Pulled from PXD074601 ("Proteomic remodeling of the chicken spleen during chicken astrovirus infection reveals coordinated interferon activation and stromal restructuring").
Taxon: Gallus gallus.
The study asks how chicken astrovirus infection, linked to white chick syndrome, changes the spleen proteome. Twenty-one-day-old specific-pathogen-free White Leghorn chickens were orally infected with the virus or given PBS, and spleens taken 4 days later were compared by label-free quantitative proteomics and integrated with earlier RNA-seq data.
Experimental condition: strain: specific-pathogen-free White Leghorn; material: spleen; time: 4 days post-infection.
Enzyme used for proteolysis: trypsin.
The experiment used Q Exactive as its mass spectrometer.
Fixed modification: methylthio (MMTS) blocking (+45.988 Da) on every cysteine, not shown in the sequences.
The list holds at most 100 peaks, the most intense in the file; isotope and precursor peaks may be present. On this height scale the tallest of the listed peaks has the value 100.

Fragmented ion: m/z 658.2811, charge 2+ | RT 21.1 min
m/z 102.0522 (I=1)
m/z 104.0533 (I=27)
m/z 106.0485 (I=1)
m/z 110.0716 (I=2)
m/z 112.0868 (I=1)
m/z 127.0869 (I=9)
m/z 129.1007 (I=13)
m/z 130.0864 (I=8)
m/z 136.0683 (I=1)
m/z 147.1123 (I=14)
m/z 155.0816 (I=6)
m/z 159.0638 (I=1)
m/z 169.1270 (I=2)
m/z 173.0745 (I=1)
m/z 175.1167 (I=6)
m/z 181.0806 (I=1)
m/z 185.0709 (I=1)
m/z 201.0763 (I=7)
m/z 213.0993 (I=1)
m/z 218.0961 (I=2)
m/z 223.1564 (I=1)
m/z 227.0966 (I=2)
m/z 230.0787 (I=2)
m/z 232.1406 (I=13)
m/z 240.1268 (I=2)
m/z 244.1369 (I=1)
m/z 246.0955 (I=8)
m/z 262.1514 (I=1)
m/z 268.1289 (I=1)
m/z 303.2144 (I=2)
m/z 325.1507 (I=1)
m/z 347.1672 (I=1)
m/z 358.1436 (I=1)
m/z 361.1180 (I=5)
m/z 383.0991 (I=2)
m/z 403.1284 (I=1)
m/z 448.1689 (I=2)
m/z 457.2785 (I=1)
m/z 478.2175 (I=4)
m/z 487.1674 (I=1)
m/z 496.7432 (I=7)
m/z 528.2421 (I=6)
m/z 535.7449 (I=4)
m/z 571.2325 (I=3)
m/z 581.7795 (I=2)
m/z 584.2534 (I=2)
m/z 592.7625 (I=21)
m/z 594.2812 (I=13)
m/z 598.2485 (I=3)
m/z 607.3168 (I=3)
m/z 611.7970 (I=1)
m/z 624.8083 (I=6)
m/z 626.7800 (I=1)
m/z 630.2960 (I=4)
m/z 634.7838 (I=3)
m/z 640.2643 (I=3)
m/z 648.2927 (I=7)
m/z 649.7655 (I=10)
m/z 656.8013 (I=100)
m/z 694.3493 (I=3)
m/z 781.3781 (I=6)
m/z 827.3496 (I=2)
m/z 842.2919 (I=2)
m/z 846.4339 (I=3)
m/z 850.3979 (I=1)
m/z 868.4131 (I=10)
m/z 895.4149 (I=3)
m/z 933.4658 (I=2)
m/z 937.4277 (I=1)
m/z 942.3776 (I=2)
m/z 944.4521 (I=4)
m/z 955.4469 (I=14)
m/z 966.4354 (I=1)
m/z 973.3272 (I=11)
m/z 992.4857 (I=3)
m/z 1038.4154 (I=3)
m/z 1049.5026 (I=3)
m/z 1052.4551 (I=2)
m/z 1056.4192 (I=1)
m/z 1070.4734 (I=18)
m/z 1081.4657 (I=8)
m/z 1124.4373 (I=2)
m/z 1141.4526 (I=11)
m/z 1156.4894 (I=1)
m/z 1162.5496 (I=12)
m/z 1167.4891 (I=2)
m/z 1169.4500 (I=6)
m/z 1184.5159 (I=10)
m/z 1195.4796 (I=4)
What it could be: unknown
Measured neutral mass: 1314.548 Da